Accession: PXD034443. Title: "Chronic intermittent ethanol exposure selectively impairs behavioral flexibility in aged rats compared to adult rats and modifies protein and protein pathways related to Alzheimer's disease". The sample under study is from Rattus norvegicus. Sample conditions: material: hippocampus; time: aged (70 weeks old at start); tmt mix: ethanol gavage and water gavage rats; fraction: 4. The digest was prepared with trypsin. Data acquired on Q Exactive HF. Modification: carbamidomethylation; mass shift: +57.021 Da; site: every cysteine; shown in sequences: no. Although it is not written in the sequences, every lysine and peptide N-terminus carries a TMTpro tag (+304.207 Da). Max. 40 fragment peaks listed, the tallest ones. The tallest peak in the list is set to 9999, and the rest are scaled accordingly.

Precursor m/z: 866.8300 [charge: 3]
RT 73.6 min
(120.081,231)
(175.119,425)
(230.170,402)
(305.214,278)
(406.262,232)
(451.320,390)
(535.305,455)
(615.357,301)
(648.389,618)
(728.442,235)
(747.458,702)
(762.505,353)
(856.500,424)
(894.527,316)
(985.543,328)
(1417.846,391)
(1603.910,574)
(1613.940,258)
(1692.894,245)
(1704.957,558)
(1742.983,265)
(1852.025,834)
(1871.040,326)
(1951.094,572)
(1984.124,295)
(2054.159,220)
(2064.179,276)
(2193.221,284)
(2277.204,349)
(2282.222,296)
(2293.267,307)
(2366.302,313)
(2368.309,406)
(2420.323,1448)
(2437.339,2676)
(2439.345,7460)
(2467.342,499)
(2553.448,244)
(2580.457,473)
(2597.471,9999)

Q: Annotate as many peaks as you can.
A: 175.119 y1, 615.357 y6, 728.442 y7, 856.500 y8, 985.543 y9, 1417.846 y10, 1603.910 y12, 1704.957 y13, 1852.025 y14, 1951.094 y15, 2064.179 y16, 2193.221 y17, 406.262 b1, 535.305 b2, 648.389 b3, 747.458 b4, 894.527 b5, 1613.940 b9, 1742.983 b10, 1871.040 b11, 1984.124 b12, 120.081 imm(F), 305.214 tag ion

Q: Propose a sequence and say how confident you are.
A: TEIVFTGEKEQLAQAVAR (prob. 0.99)

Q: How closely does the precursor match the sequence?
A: Calculated m/z 866.8297 implies an error of +0.3 ppm.

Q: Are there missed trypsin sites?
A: The count is 1, after K9.

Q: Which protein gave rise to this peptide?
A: Vigilin (Hdlbp, Q9Z1A6), residues 266 to 283.

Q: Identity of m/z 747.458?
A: What appears at m/z 747.458 is b4, namely the first 4 residues (TEIV), charge 1+.